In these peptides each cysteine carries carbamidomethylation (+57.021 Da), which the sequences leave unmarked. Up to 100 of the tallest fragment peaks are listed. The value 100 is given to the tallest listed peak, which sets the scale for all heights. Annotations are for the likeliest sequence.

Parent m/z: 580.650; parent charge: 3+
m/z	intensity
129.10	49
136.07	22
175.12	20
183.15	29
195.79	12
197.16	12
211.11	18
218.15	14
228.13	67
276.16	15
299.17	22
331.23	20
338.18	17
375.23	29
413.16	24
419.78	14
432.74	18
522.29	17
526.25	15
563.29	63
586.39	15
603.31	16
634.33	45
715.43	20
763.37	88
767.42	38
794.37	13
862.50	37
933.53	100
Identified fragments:
175.12  y1
218.15  b4-NH3^2+
276.16  y2
375.23  y3
413.16  PEGE internal
432.74  b8^2+
563.29  y5
634.33  y6
763.37  y7
767.42  b7
Matches:
#1 LKLPEGEPIEAGMVTR (prob. 0.98)
Bond coverage: 8 of 15
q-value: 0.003
Probably mixed in: VQAFEGVVIAK, charge 2, m/z 580.84; its peaks: b2 228.13, b3 299.17, y3 331.23, y6 586.39, y8 862.50, y9 933.53

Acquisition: Proteins were digested with trypsin. Peptides were fragmented with HCD and the spectra were recorded on Orbitrap Exploris 480.